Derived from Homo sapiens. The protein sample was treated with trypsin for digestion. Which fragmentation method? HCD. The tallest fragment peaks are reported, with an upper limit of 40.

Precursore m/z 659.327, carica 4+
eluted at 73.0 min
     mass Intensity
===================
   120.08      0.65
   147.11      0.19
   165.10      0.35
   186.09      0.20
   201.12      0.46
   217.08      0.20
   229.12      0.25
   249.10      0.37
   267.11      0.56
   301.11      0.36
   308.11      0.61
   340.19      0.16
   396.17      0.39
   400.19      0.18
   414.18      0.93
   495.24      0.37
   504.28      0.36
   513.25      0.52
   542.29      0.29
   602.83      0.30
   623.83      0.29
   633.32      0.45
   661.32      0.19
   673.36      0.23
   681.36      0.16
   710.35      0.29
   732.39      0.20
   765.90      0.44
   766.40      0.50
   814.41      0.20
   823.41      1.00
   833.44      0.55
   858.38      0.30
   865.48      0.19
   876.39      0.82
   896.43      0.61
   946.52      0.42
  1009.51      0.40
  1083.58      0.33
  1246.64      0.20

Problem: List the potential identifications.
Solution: EHFVFTDIDGQVYHLTVEGNSVK (0.99)

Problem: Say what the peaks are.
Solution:
imm(F) 120.08
y1 147.11
internal-GQ 186.09
internal-TV 201.12
internal-TD 217.08
internal-DI 229.12
b2-H2O 249.10
b2 267.11
b3-H2O 396.17
b3 414.18
b8++ 495.24
y5 504.28
b4 513.25
y10++ 542.29
y11++ 623.83
y6 633.32
y12++ 673.36
y7 732.39
y14++ 765.90
y14++ 13C 766.40
y15-H2O++ 814.41
y15++ 823.41
y8 833.44
b7-H2O 858.38
b7 876.39
y9 946.52
y10 1083.58
y11 1246.64

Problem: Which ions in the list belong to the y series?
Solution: y1, y5, y6, y7, y8, y9, y10, y11, y12, y14 and y15.

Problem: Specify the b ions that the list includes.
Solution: b2, b3, b4, b7 and b8.